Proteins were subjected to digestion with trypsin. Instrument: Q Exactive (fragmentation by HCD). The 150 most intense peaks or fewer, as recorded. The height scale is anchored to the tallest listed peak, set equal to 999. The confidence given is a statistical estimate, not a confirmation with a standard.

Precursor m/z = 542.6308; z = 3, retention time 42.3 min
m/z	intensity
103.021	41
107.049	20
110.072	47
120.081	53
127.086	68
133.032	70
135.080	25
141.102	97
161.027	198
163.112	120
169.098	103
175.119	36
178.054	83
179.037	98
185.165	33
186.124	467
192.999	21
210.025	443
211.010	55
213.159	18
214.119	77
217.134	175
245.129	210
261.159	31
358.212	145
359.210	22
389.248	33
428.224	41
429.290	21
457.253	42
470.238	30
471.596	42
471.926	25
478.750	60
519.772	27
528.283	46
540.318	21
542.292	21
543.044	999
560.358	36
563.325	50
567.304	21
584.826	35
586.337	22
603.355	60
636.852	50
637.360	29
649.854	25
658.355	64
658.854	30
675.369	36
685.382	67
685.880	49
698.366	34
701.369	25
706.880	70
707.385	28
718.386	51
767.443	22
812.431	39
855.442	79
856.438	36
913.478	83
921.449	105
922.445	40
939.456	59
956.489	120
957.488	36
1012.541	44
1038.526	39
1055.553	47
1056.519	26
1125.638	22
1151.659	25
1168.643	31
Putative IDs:
  NVPFLVTHDGR[Deamidated]TIR | 90%
PTMs: citrullination on R11 | Calculated monoisotopic mass: 1624.8685 Da | Precursor mass error: +1.2 ppm | Intensity explained: 35% | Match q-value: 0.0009 | Precursor neutral mass: 1624.871 Da | Order taken from the database: N1-V2, G10-R11, T12-I13
Peaks accounted for: y1 175.119, y3 389.248, y5 603.355, y6 718.386, y7 855.442, y7++ 428.224, y8 956.489, y8++ 478.750, y9 1055.553, y9++ 528.283, y10 1168.643, y10++ 584.826, y11++ 658.355, y12++ 706.880, y12+++ 471.596, b2 214.119, y5-NH3 586.337, y6-NH3 701.369, y8-NH3 939.456, y8-NH3++ 470.238, y9-NH3 1038.526, y9-NH3++ 519.772, y11-NH3++ 649.854, y12-NH3++ 698.366, a2 186.124, internal PFL 358.212, H immonium 110.072, F immonium 120.081, y12+++ iso1 471.926, y11++ iso1 658.854, y12++ iso1 707.385, y7 iso1 856.438, y8 iso1 957.488